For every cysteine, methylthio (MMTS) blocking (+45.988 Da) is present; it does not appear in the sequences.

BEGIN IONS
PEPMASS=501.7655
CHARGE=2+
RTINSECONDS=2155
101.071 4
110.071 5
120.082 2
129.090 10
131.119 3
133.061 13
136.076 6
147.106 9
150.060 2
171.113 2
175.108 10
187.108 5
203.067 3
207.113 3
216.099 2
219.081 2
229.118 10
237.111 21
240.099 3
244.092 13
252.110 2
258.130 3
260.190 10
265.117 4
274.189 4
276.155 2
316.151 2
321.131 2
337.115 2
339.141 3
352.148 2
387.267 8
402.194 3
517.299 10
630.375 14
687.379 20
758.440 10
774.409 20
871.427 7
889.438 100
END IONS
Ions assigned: y2 at 274.189 | y3 at 387.267 | y6 at 687.379 | y7 at 774.409 | y8 at 889.438 | b2 at 229.118 | b3 at 316.151 | y8-18 at 871.427 | internal-N[+0.9840]S at 203.067 | internal-QD-28 at 216.099 | internal-QD at 244.092 | imm Q at 101.071
Leading candidate: IN[+0.9840]SGQDLVR
Conf.: less likely, 30%
Lower-ranked matches: IN[+0.9840]SGQDIVR (less likely, 30%); LN[+0.9840]SGQDLVR (less likely, 30%)
I/L variants: identical fragment masses.

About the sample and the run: The digestion used trypsin. Acquisition instrument: LTQ Orbitrap Elite.